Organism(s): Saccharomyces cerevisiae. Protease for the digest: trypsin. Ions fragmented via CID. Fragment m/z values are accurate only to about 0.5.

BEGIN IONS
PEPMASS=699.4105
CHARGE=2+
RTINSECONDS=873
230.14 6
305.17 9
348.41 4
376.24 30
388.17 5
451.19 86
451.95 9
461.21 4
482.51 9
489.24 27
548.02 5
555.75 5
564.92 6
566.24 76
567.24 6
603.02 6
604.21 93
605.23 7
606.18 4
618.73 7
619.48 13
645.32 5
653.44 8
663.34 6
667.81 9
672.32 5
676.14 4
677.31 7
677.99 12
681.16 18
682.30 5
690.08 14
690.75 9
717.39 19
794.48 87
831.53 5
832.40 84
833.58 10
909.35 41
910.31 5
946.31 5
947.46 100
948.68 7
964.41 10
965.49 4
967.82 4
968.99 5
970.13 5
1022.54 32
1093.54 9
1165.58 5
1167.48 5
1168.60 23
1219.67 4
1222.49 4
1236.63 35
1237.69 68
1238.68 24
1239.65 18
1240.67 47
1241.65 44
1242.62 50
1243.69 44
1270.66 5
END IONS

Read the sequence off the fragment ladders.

The precursor ion (m/z 699.4105, charge 2+) has a neutral mass of 1396.806 Da.

From the C-terminus, the y series, with water plus one proton (19.018) as its origin:
y1 451.19: +432.17 = K(+304.21)
y2 566.24: +115.05 = D
y3 681.16: +114.92 = D
y4 794.48: +113.32 = L/I
y5 909.35: +114.87 = D
y6 1022.54: +113.19 = L/I
Subtracting the last y ion from MH+: 375.27 = A with the terminal +304.21

b ladder, read from the N-terminal end, beginning with a proton (1.007):
b1 376.24: +375.23 = A with the terminal +304.21
b2 489.24: +113.00 = L/I
b3 604.21: +114.97 = D
b4 717.39: +113.18 = L/I
b5 832.40: +115.01 = D
b6 947.46: +115.06 = D
Remainder from the last b ion to MH+ minus water: 432.34 = K(+304.21)

Matched peptide: [iTRAQ8plex]-AIDLDDK[iTRAQ8plex]. Calculated mass: 1396.802 Da. The masses do not tell L from I, so that choice is not read from the ladders.

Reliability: 99%
Assignments: [(947.46, "b6"), (604.21, "b3"), (794.48, "y4"), (451.19, "y1"), (832.40, "b5"), (566.24, "y2"), (909.35, "y5"), (1022.54, "y6"), (376.24, "b1"), (489.24, "b2"), (717.39, "b4"), (681.16, "y3"), (690.08, "prec-H2O++"), (833.58, "b5 iso1"), (605.23, "b3 iso1"), (567.24, "y2 iso1"), (663.34, "y3-H2O"), (910.31, "y5 iso1"), (682.30, "y3 iso1"), (461.21, "a2")]